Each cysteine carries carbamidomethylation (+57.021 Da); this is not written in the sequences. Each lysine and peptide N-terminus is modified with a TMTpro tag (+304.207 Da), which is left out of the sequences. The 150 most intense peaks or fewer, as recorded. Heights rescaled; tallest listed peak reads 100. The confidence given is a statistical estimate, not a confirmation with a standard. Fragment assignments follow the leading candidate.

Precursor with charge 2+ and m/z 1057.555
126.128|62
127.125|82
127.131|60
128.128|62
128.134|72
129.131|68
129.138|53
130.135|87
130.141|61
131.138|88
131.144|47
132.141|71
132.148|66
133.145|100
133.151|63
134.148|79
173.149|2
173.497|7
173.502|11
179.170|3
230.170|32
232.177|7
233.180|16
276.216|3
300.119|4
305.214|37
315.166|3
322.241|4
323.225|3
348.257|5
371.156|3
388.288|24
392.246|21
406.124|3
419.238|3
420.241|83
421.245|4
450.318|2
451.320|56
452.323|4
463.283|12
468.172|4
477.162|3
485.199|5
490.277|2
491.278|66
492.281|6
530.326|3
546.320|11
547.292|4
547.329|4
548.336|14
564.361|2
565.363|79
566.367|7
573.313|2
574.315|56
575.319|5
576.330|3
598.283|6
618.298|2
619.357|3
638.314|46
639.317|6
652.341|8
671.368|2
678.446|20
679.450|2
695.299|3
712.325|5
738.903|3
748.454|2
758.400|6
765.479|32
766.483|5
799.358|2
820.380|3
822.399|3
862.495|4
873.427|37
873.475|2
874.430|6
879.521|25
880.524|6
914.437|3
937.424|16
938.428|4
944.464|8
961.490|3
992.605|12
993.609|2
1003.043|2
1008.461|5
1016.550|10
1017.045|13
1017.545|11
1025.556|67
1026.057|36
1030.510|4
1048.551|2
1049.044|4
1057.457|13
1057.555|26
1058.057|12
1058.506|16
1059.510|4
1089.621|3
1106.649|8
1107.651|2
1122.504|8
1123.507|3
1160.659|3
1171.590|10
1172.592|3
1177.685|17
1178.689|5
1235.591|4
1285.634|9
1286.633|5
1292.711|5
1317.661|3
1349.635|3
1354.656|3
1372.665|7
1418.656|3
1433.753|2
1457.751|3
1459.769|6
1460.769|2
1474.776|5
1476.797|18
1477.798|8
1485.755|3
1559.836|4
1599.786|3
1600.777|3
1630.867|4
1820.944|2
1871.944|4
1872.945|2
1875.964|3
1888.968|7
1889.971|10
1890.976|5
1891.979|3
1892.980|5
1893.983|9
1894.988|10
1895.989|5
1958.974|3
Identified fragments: 126.128 [tag reporter]; 127.125 [tag reporter]; 127.131 [tag reporter]; 128.128 [tag reporter]; 128.134 [tag reporter]; 129.131 [tag reporter]; 129.138 [tag reporter]; 130.135 [tag reporter]; 130.141 [tag reporter]; 131.138 [tag reporter]; 131.144 [tag reporter]; 132.141 [tag reporter]; 132.148 [tag reporter]; 133.145 [tag reporter]; 133.151 [tag reporter]; 134.148 [tag reporter]; 300.119 [internal-PSD]; 305.214 [tag ion]; 315.166 [internal-LNS]; 371.156 [internal-PSDA]; 392.246 [a1]; 420.241 [b1]; 421.245 [b1 isotope]; 451.320 [y1]; 452.323 [y1 isotope]; 463.283 [a2]; 485.199 [internal-PSDAN]; 491.278 [b2]; 492.281 [b2 isotope]; 548.336 [y2-NH3]; 565.363 [y2]; 566.367 [y2 isotope]; 574.315 [b3-CH4SO]; 575.319 [b3-CH4SO isotope]; 598.283 [internal-PSDANL]; 638.314 [b3]; 639.317 [b3 isotope]; 671.368 [b4-CH4SO]; 678.446 [y3]; 679.450 [y3 isotope]; 738.903 [y11++]; 748.454 [y4-NH3]; 758.400 [b5-CH4SO]; 765.479 [y4]; 766.483 [y4 isotope]; 822.399 [b5]; 862.495 [y5-NH3]; 873.427 [b6-CH4SO]; 874.430 [b6-CH4SO isotope]; 879.521 [y5]; 880.524 [y5 isotope]; 937.424 [b6]; 938.428 [b6 isotope]; 944.464 [b7-CH4SO]; 992.605 [y6]; 993.609 [y6 isotope]; 1008.461 [b7]; 1025.556 [precursor-CH4SO++]; 1026.057 [precursor-CH4SO++ isotope]; 1048.551 [precursor-H2O++]; 1049.044 [precursor-NH3++]; 1057.555 [precursor++]; 1058.057 [precursor++ isotope]; 1058.506 [b8-CH4SO]; 1059.510 [b8-CH4SO isotope]; 1089.621 [y7-NH3]; 1106.649 [y7]; 1107.651 [y7 isotope]; 1122.504 [b8]; 1123.507 [b8 isotope]; 1160.659 [y8-NH3]; 1171.590 [b9-CH4SO]; 1172.592 [b9-CH4SO isotope]; 1177.685 [y8]; 1178.689 [y8 isotope]; 1235.591 [b9]; 1285.634 [b10-CH4SO]; 1286.633 [b10-CH4SO isotope]; 1292.711 [y9]; 1349.635 [b10]; 1372.665 [b11-CH4SO]; 1418.656 [b11-H2O]; 1459.769 [y11-NH3]; 1460.769 [y11-NH3 isotope]; 1476.797 [y11]; 1477.798 [y11 isotope]; 1485.755 [b12-CH4SO]; 1559.836 [y12-CH4SO]; 1599.786 [b13-CH4SO]; 1600.777 [b13-CH4SO isotope]; 1630.867 [y13-CH4SO]
Matches:
- DAM(+15.99)PSDANLNSINK | 0.99
Modified residues: oxidation on M3; Elemental formula: C76[13C]14H150N20[15N]4O31S; Calculated monoisotopic mass: 2113.0971 Da; Cleavages seen: 12 of 13; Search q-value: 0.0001; From protein: Protein phosphatase 3 catalytic subunit alpha (Ppp3ca, P63329); Protein's organism: Rattus norvegicus; Precursor neutral mass: 2113.095 Da

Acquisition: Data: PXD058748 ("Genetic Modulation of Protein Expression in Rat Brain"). Biological source: Rattus norvegicus. The sample: material: whole brain. The protease here was trypsin. The spectra come from Orbitrap Fusion, and fragmentation was by HCD.